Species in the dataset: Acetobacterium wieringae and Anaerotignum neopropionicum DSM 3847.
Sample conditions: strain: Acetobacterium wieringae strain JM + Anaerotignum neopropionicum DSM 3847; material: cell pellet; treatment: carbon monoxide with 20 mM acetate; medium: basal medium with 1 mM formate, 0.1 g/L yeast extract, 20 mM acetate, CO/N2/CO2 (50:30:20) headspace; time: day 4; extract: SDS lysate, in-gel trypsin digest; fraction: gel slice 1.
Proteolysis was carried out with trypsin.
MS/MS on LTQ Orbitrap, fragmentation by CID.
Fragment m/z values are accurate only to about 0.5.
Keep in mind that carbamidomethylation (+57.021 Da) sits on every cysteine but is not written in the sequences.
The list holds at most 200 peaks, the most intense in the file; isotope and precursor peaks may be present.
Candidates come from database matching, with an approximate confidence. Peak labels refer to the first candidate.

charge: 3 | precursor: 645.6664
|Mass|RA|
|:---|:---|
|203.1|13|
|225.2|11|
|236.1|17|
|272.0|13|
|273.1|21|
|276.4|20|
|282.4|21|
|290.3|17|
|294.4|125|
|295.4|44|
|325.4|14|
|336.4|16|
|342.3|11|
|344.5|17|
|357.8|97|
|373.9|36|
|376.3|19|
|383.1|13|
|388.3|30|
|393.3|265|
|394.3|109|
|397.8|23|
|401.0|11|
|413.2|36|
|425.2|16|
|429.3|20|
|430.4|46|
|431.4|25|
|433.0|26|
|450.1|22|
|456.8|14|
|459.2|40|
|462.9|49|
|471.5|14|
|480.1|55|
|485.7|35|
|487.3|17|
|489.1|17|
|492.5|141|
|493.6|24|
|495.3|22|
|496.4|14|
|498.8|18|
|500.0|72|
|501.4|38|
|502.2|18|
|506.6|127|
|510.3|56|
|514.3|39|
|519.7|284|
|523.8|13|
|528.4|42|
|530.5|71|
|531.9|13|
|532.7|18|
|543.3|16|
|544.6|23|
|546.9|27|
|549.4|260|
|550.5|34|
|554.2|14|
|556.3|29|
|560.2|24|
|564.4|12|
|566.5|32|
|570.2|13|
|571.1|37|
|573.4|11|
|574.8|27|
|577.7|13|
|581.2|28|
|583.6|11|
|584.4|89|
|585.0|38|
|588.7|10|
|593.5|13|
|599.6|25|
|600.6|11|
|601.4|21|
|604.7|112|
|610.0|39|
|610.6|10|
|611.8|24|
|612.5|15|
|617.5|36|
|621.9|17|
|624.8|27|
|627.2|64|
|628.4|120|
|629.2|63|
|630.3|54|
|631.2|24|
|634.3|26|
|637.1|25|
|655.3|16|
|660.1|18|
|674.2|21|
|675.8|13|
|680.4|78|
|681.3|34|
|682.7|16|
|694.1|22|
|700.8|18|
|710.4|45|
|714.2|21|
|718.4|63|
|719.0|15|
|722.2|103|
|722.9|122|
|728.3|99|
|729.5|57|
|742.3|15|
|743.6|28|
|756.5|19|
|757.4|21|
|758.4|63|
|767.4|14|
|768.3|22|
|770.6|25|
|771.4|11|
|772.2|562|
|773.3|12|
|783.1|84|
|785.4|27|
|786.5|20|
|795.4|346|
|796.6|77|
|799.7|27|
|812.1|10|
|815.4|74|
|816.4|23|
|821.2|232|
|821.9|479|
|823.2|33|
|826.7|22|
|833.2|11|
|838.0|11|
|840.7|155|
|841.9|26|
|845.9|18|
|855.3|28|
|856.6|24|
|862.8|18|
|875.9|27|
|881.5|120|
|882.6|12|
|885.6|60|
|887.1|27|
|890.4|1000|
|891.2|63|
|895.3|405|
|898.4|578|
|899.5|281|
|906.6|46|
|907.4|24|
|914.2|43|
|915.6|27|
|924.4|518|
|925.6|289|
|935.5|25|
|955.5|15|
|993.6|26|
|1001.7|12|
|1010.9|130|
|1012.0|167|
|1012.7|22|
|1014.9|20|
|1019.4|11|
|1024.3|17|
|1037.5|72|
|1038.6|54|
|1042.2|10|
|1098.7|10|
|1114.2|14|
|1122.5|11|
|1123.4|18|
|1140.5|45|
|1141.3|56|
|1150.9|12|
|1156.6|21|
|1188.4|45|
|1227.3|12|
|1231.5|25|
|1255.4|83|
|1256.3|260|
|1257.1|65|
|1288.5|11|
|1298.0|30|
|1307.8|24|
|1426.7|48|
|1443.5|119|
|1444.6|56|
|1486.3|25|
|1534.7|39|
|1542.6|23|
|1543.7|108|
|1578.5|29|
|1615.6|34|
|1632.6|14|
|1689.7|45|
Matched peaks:
294.4	y2 +FK
393.3	y3 +V
492.5	y4 +V
549.4	y5 +G
680.4	y6 +M
795.4	y7 +D
924.4	y8 +E
1037.5	y9 +I
519.7	y9^2+
604.7	y11^2+ +GL
783.1	y14^2+ +EEV
840.7	y15^2+ +D
890.4	y16^2+ +V
728.3	b7
785.4	b8 +G
898.4	b9 +L
506.6	b10^2+ +I
1140.5	b11 +E
1255.4	b12 +D
628.4	b12^2+
1443.5	b14 +MG
722.2	b14^2+
772.2	b15^2+ +V
821.9	b16^2+ +V
895.3	b17^2+ +F
493.6	y4 M+1
550.5	y5 M+1
681.3	y6 M+1
729.5	b7 M+1
796.6	y7 M+1
899.5	b9 M+1
925.6	y8 M+1
1038.6	y9 M+1
1444.6	b14 M+1
Proposed peptides:
1. GVVDEEVGLIEDMGVVFK: firm, 99%
Molecular formula: C86H139N19O29S
Calculated monoisotopic mass: 1933.9707 Da
Precursor error: +3.5 ppm
Measured neutral mass: 1933.977 Da
Residues the ladder does not order: G1-V2, E5-V7